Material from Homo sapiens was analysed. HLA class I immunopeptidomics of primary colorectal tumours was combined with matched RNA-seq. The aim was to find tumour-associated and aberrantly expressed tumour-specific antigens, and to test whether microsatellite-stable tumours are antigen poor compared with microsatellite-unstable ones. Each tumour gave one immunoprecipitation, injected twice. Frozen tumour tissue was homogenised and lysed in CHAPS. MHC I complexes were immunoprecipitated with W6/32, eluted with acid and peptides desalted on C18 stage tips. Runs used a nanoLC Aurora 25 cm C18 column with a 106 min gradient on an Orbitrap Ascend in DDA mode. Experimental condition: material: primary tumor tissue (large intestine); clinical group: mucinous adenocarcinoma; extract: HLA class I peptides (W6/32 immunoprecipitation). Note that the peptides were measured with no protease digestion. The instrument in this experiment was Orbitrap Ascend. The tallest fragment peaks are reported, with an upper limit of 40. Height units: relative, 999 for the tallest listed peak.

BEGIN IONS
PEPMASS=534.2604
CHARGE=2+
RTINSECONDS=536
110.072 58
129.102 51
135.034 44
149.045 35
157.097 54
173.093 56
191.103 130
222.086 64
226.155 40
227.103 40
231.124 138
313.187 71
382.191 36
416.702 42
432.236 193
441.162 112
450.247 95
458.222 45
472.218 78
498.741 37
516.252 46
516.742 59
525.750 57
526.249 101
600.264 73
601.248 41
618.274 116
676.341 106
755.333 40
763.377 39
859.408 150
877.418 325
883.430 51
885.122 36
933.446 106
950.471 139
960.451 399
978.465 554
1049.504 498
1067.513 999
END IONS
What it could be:
1. SPKHPESNTA [confident, 99%]
Elemental formula: C44H70N14O17
Theoretical neutral mass: 1066.5043 Da
Precursor mass error: +1.8 ppm
Matched intensity: 72%
Bonds covered: 7 of 9
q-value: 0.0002
From protein: Chloride intracellular channel protein 4 (CLIC4, Q9Y696)
Protein positions: 108-117
Residues whose order the peaks leave open: S1-P2, P5-E6
Interpreted peaks: 110.072 is Imm-H, 157.097 is a2, 173.093 is y2-H2O, 191.103 is y2, 226.155 is internal-PK, 227.103 is internal-PE, 313.187 is b3, 382.191 is b7^2+, 432.236 is b4-H2O, 450.247 is b4, 525.750 is parent-NH3^2+, 600.264 is y6-H2O, 601.248 is y6-NH3, 618.274 is y6, 676.341 is b6, 755.333 is y7, 763.377 is b7, 859.408 is b8-H2O, 877.418 is b8, 883.430 is y8, 950.471 is a9, 960.451 is b9-H2O, 978.465 is b9, 1067.513 is parent